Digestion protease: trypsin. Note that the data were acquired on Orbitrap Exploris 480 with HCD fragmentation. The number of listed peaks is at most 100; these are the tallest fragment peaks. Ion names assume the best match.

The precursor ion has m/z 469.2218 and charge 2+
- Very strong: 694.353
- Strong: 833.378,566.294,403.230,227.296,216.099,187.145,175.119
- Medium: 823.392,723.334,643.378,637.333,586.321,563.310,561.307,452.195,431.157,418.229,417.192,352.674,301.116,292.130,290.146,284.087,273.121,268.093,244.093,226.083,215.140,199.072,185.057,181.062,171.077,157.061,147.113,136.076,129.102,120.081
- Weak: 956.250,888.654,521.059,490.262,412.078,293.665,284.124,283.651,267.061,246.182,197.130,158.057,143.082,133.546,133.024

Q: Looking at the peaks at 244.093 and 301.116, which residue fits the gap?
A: For a gap of 57.023, the match is glycine (G), with residue mass 57.021.

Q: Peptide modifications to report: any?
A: No, none.

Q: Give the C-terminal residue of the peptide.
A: Arginine (R)

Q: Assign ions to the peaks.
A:
imm Y: 136.08
y1+: 175.12
a2+: 216.10
b2-H2O+: 226.08
b2+: 244.09
a3+: 273.12
y4++: 283.65
b3-NH3+: 284.09
y2+: 290.15
int GAY: 292.13
b3+: 301.12
y3+: 403.23
y4+: 566.29
y5+: 637.33
y6+: 694.35
y7+: 823.39

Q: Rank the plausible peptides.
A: NEGAYLDR (very strong, 99%)

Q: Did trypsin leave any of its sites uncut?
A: None.

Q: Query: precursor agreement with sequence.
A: The theoretical m/z is 469.2223, which gives an error of -1.1 ppm.